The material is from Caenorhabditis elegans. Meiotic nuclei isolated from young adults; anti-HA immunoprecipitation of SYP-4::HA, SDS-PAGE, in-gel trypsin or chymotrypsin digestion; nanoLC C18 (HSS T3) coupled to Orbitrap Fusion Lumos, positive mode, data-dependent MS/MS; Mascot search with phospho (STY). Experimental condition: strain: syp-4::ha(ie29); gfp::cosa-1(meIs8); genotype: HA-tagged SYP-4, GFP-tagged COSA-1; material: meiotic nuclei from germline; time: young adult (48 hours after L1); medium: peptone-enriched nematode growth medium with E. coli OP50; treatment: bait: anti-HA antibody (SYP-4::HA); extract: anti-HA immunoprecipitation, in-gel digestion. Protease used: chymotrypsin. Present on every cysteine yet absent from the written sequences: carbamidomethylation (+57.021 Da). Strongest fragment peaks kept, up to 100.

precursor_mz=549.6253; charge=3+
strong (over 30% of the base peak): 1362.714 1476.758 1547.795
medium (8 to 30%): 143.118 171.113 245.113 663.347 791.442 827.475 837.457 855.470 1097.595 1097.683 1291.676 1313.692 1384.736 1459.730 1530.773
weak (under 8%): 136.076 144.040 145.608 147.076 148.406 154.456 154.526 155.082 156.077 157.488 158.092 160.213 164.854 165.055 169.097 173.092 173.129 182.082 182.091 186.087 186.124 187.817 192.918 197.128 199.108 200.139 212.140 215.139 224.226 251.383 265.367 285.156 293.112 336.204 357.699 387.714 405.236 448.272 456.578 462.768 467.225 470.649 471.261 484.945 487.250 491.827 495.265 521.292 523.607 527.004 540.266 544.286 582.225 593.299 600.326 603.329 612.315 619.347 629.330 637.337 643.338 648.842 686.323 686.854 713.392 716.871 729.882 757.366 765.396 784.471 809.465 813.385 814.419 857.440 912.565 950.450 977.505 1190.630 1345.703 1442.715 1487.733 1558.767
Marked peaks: 182.08: y1 +Y | 467.23: y3 +RE | 663.35: y5 +PV | 791.44: y6 +K | 977.51: y8 +GE | 1190.63: y10 +GR | 1291.68: y11 +T | 1362.71: y12 +A | 1476.76: y13 +N | 1547.80: y14 +A | 171.11: b2 +VA | 285.16: b3 +N | 293.11: y2-H2O | 387.71: y6-NH3++ | 637.34: y11-H2O++ | 1459.73: y13-NH3 | 729.88: y13-H2O++ | 1530.77: y14-NH3 | 765.40: y14-H2O++ | 143.12: a2 | 155.08: internal AT-H2O | 158.09: internal AN-CO | 173.09: internal AT | 186.09: internal AN | 197.13: internal PV | 136.08: immonium Y
Interpretation: VANATGRGEKPVREY
Confidence: 0.99
Modifications: none
Molecular formula: C70H115N23O23
Bond coverage: 10 of 14
Order taken from the database: G6-R7, G8-E9, P11-V12, R13-E14